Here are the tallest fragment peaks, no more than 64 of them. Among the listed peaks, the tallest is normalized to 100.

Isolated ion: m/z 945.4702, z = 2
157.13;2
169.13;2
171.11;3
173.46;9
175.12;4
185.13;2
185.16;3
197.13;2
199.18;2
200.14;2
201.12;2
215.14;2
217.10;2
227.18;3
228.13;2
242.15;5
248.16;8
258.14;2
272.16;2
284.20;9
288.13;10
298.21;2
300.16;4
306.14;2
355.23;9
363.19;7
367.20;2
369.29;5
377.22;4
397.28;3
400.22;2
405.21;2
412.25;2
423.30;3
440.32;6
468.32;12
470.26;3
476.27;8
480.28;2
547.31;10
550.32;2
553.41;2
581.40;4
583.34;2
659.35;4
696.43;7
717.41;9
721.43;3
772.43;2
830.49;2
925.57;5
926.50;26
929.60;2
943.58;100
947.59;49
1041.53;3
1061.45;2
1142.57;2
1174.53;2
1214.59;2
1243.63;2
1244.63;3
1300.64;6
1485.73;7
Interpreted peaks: 175.12: y1 +R, 659.35: y6, 772.43: y7 +L, 926.50: y9 +PG, 1041.53: y10 +D, 1142.57: y11 +T, 1243.63: y12 +T, 1300.64: y13 +G, 1485.73: y15 +GQ, 306.14: b3 +FSA, 405.21: b4 +V, 217.10: b2-H2O, 288.13: b3-H2O, 377.22: a4, 1244.63: y12 isotope
Sequence: FSAVGQGTTDPGLGELANR, very high
Mods: none
Elemental formula: C80H128N24O29
Calculated monoisotopic mass: 1888.9279 Da
Cleavages seen: 10 of 18
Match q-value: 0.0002
Stretches of unproven order: F1-A3, G5-Q6, P11-G12, G14-N18

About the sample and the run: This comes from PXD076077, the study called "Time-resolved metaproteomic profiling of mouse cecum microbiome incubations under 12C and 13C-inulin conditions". Proteolysis: trypsin. Precursors were fragmented using HCD; instrument: Orbitrap Fusion.